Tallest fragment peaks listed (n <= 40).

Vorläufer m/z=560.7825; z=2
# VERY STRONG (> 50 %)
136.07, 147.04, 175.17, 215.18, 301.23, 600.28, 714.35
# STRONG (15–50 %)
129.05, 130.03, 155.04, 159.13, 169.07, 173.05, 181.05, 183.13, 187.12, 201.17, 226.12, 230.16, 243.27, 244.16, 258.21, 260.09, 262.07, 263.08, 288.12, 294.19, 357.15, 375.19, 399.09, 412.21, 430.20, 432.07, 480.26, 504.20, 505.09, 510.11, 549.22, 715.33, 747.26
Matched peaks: y1 +K = 147.04, y2 +I = 260.09, y4++ +AR = 244.16, y5 +L = 600.28, y6 +N = 714.35, y1-H2O = 129.05, y6 iso1 = 715.33
Likeliest peptide: YY(ph)NLARIK
Match probability: 85%
Other contenders: Y(ph)YNLARIK (confidence 15%)
Positional isomers that this scan does not fully resolve.
Molecular formula: C49H78N13O15P; Intensity explained: 25%; Protein's organism: Mus musculus

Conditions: Derived from Mus musculus. Spectrometer: Orbitrap Fusion Lumos. Fragment masses are of low resolution, good to about 0.5 m/z.